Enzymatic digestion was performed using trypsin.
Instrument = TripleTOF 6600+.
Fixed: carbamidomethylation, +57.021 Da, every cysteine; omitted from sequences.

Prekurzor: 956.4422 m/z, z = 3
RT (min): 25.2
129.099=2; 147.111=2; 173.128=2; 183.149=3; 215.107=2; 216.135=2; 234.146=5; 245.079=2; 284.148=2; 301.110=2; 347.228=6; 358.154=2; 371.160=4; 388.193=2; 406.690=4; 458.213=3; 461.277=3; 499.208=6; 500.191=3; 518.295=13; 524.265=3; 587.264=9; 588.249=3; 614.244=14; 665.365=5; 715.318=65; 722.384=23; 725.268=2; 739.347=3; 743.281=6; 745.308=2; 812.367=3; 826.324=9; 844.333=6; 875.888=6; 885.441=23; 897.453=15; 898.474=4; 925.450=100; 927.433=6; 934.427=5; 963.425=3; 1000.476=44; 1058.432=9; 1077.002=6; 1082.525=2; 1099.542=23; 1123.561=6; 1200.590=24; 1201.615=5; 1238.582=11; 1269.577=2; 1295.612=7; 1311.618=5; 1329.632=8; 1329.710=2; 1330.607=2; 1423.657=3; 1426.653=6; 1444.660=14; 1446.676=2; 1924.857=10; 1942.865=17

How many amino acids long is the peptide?
It has 25 residues.

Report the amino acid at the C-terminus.
K = lysine.

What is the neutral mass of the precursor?
2866.305 Da, where the mass equals 3 times (m/z − 1.00728).

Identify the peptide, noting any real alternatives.
RWDEQPLPTDGQDETVDYGFGNISK
Posterior probability: 0.99
Lower-ranked matches: n/a

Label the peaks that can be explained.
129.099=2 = unassigned; 147.111=2 = y1; 173.128=2 = unassigned; 183.149=3 = unassigned; 215.107=2 = unassigned; 216.135=2 = y2-H2O; 234.146=5 = y2; 245.079=2 = internal DE; 284.148=2 = unassigned; 301.110=2 = unassigned; 347.228=6 = y3; 358.154=2 = b5^2; 371.160=4 = unassigned; 388.193=2 = unassigned; 406.690=4 = b6^2; 458.213=3 = b3; 461.277=3 = y4; 499.208=6 = unassigned; 500.191=3 = unassigned; 518.295=13 = y5; 524.265=3 = unassigned; 587.264=9 = b4; 588.249=3 = unassigned; 614.244=14 = internal PTDGQD; 665.365=5 = y6; 715.318=65 = b5; 722.384=23 = y7; 725.268=2 = unassigned; 739.347=3 = unassigned; 743.281=6 = unassigned; 745.308=2 = unassigned; 812.367=3 = b6; 826.324=9 = unassigned; 844.333=6 = unassigned; 875.888=6 = b15-H2O^2; 885.441=23 = y8; 897.453=15 = a7; 898.474=4 = unassigned; 925.450=100 = b7; 927.433=6 = unassigned; 934.427=5 = b16^2; 963.425=3 = y18-NH3^2; 1000.476=44 = y9; 1058.432=9 = unassigned; 1077.002=6 = y20^2; 1082.525=2 = y10-NH3; 1099.542=23 = y10; 1123.561=6 = b9; 1200.590=24 = y11; 1201.615=5 = unassigned; 1238.582=11 = b10; 1269.577=2 = unassigned; 1295.612=7 = b11; 1311.618=5 = y12-H2O; 1329.632=8 = y12; 1329.710=2 = unassigned; 1330.607=2 = unassigned; 1423.657=3 = b12; 1426.653=6 = y13-H2O; 1444.660=14 = y13; 1446.676=2 = unassigned; 1924.857=10 = y18-H2O; 1942.865=17 = y18